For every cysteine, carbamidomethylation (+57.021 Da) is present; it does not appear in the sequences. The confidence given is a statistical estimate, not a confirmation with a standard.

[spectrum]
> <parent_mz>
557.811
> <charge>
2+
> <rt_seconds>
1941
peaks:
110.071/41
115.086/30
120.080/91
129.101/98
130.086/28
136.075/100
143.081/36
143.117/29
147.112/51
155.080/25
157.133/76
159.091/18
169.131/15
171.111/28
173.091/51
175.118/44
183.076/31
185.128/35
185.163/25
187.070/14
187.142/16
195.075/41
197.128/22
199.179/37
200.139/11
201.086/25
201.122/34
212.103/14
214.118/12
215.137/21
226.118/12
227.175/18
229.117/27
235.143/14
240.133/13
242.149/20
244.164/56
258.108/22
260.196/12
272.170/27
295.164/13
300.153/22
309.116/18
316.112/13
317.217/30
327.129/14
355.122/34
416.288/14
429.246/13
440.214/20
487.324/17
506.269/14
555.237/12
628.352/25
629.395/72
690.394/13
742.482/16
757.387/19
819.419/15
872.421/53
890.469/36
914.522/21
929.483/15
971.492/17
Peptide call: EAGDIAAAVGLK
ID confidence: very strong, 99%
Explained intensity: 31%
Cleavages seen: 9 of 11
Measured neutral mass: 1113.607 Da
Termini: one end was not made by the enzyme
Stretches of unproven order: E1-A2
Assignments: y1-H2O+ 129.101 | y1-NH3+ 130.086 | y1+ 147.112 | a2+ 173.091 | b2-H2O+ 183.076 | b2+ 201.086 | AAA internal 214.118 | AAV internal 242.149 | b3+ 258.108 | y2+ 260.196 | DIA internal 300.153 | y3+ 317.217 | b4-H2O+ 355.122 | y4+ 416.288 | y5+ 487.324 | y7+ 629.395 | y8+ 742.482 | y10+ 914.522

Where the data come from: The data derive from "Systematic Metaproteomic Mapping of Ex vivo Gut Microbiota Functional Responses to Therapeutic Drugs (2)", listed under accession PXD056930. Experimental condition: organism: human gut metagenome; material: feces (ex vivo cultured gut microbiota). Digest: trypsin. For these measurements the instrument was Orbitrap Exploris 480 and fragmentation was done by HCD.